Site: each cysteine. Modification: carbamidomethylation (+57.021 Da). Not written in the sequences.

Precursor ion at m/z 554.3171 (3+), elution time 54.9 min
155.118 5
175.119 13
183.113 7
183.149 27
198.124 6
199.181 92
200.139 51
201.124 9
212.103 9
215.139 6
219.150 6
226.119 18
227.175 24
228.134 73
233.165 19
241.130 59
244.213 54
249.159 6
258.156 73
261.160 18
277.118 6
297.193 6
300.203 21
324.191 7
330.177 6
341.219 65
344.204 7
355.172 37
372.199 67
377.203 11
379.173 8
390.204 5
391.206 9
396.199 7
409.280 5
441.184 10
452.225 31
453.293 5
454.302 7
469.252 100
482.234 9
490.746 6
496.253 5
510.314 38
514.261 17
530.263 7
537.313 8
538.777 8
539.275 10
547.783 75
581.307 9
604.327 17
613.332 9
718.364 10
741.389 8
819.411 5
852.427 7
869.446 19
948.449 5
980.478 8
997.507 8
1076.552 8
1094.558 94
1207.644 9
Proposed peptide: IINLLPQQQVHTEK
Confidence: very high, 99%
PTMs: none; Precursor mass error: -0.8 ppm; Bond coverage: 10 of 13; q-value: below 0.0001; Protein: Acyl-CoA synthetase, putative (EHI_135740, C4M964); Location: 907-920; Taxon: Entamoeba histolytica; Residues the ladder does not order: T12-K14
Annotated peaks: 1094.56 [y9], 199.18 [a2], 547.78 [y9++], 341.22 [b3], 227.18 [b2], 869.45 [y7], 514.26 [y4], 604.33 [y10++], 377.20 [y3], 539.28 [y9-NH3++], 718.36 [internal PQQQVH], 581.31 [internal PQQQV], 482.23 [internal PQQQ], 1207.64 [y10], 613.33 [y5], 741.39 [y6], 997.51 [y8], 538.78 [y9-H2O++], 980.48 [y8-NH3], 1076.55 [y9-H2O], 852.43 [y7-NH3], 454.30 [b4], 324.19 [b3-NH3], 490.75 [y8-NH3++], 496.25 [y4-H2O]

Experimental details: Biological source: Entamoeba histolytica HM-1:IMSS. Recorded for this sample: strain: HM-1:IMSS; material: trophozoites; genotype: HA-EhRacM overexpression; treatment: DSP crosslinking; medium: BIS medium; extract: anti-HA co-immunoprecipitation eluate. The digest was prepared with trypsin. The spectra were recorded on Orbitrap Fusion Lumos.